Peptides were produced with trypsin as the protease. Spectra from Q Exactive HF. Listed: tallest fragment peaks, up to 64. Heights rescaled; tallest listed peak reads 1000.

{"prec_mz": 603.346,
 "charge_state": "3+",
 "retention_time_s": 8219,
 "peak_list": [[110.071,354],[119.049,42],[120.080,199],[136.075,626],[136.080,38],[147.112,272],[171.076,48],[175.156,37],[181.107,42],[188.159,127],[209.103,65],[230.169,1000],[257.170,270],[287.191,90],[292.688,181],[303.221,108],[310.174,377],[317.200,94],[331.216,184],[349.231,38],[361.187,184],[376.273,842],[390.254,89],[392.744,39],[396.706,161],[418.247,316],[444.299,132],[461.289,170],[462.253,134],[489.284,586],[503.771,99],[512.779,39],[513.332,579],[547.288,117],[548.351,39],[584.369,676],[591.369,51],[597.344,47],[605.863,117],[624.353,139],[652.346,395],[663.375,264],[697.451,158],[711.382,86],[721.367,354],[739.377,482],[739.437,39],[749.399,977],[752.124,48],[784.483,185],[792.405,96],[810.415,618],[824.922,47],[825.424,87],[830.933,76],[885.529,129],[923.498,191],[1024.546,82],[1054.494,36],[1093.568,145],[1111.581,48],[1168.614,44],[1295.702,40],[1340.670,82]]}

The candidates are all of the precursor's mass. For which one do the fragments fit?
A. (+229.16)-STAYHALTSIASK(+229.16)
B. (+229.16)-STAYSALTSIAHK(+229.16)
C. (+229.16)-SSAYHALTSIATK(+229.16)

(+229.16)-STAYSALTSIAHK(+229.16), option B.

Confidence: very high
What each peak is:
  376.273 y1
  513.332 y2
  257.170 y2++
  584.369 y3
  292.688 y3++
  697.451 y4
  349.231 y4++
  784.483 y5
  392.744 y5++
  885.529 y6
  317.200 b1
  418.247 b2
  489.284 b3
  652.346 b4
  739.377 b5
  810.415 b6
  923.498 b7
  1024.546 b8
  1111.581 b9
  1295.702 b11
  721.367 b5-H2O
  792.405 b6-H2O
  1093.568 b9-H2O
  390.254 a2
  461.289 a3
  624.353 a4
  711.382 a5
  597.344 prec-H2O+++
  181.107 internal AH-CO
  209.103 internal AH
  110.071 immonium H
  136.075 immonium Y
  230.169 whole tag